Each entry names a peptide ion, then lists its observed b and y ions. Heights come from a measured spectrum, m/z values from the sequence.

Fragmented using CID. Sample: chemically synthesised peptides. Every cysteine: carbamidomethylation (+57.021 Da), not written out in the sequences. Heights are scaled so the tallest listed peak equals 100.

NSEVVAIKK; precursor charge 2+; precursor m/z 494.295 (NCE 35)
147.1128 8 y1
202.0822 42 b2
230.1681 1 y4^2
275.2078 21 y2
329.2365 4 y6^2
331.1248 44 b3
388.2918 25 y3
393.7578 12 y7^2
421.2425 3 b8^2
430.1932 26 b4
437.2738 56 y8^2
459.3289 58 y4
529.2617 8 b5
558.3973 88 y5
600.2988 16 b6
657.4658 100 y6
713.3828 17 b7
786.5084 88 y7
841.4778 5 b8
873.5404 12 y8

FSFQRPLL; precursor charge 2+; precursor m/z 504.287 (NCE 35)
235.1077 21 b2
245.1860 8 y2
313.7029 1 y5^2
342.2387 22 y3
382.1761 9 b3
382.1979 9 b6^2
387.2371 57 y6^2
430.7531 10 y7^2
438.7400 100 b7^2
498.3398 30 y4
510.2347 1 b4
626.3984 27 y5
666.3358 20 b5
763.3886 7 b6
773.4669 48 y6
860.4988 12 y7
876.4727 12 b7

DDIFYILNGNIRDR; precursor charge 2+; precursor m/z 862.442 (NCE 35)
290.1459 1 y2
344.1452 2 b3
422.7228 1 y7^2
446.2470 1 y3
479.2649 1 y8^2
491.2137 2 b4
535.8069 1 y9^2
559.3311 1 y4
617.3386 3 y10^2
654.2770 6 b5
673.3740 1 y5
690.8727 5 y11^2
730.3954 3 y6
747.4148 100 y12^2
767.3610 3 b6
775.3859 1 b13^2
804.9283 62 y13^2
844.4384 6 y7
880.4451 1 b7
957.5225 1 y8
994.4880 1 b8
1051.5095 1 b9
1070.6066 1 y9
1165.5524 1 b10
1233.6698 1 y10
1278.6365 1 b11
1380.7383 1 y11
1434.7375 4 b12
1493.8223 1 y12
1549.7645 14 b13